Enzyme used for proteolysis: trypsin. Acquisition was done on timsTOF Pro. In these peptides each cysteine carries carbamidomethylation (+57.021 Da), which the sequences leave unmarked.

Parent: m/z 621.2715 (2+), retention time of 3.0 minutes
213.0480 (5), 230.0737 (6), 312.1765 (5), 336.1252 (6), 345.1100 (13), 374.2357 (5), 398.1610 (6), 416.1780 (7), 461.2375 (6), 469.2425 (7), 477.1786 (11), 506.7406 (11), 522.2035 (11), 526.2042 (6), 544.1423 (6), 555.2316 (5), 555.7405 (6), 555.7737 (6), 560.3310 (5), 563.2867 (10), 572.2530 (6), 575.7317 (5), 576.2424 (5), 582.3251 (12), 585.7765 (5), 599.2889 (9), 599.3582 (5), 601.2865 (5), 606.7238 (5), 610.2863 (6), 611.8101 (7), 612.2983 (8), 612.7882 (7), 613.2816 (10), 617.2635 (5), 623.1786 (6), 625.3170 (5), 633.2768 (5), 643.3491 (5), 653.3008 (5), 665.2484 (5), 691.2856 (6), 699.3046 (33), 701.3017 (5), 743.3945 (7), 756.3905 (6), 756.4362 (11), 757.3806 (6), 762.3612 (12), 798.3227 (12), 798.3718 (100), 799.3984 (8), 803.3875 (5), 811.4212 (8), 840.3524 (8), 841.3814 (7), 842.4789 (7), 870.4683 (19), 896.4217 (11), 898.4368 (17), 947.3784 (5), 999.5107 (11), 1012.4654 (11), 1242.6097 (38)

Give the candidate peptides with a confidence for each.
DNDVVEEEHR
Assignment confidence: secure
Alternatives: n/a

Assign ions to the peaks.
213.0480 [b2-NH3+], 230.0737 [b2+], 312.1765 [y2+], 506.7406 [y8++], 699.3046 [y5+], 798.3718 [y6+], 1012.4654 [y8+]

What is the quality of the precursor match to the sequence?
Calculation gives m/z 621.2733, hence an error of -2.9 ppm.

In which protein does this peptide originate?
Serine/threonine-protein phosphatase 4 regulatory subunit 1 (Ppp4r1, Q8K2V1), residues 352 to 361.

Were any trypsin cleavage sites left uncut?
None present.

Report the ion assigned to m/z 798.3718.
m/z 798.3718 = y6+; the last 6 residues (VEEEHR), charge 1+.